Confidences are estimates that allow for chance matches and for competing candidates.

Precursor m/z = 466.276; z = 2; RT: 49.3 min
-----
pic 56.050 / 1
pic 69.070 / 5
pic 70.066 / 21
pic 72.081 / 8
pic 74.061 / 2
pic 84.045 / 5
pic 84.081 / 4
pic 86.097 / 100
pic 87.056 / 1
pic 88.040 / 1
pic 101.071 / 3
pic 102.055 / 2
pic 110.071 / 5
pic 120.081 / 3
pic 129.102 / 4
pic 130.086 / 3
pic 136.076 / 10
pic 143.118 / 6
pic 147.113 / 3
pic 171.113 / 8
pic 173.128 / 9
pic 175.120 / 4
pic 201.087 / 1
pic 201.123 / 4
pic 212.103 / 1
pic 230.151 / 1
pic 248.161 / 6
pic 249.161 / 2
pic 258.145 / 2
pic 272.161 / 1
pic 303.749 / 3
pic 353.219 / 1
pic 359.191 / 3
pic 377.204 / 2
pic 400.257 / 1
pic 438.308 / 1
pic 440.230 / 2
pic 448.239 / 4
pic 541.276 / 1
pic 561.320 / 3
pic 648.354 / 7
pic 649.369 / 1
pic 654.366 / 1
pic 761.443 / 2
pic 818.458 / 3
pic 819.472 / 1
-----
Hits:
1. IGLSLAETK, 0.99
Mods: none
Monoisotopic mass: 930.5386 Da
Matched intensity: 70%
Backbone bonds with an ion: 8 of 8
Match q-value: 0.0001
Order not fixed by the main ion series: none
Peak annotations: 74.06 immonium T; 84.05 immonium E-H2O; 84.08 immonium K-NH3; 86.10 immonium L/I; 102.06 immonium E; 129.10 y1-H2O; 130.09 y1-NH3; 143.12 a2; 147.11 y1; 171.11 b2; 173.13 int(LS-CO); 201.09 int(AE); 201.12 int(LS); 230.15 y2-H2O; 248.16 y2; 258.15 int(GLS); 272.16 y5-H2O++; 353.22 b4-H2O; 359.19 y3-H2O; 377.20 y3; 448.24 y4; 561.32 y5; 648.35 y6; 761.44 y7; 818.46 y8

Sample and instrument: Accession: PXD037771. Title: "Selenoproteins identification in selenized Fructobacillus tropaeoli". Sample source (organism): Fructobacillus tropaeoli. Recorded for this sample: strain: CRL 2034; material: cell-free extract; medium: MRSf; time: 24 h growth; extract: size-exclusion chromatography selenium peak fraction, trypsin digest. The peptides result from digestion with trypsin. Instrument = Q Exactive HF; fragmentation = HCD.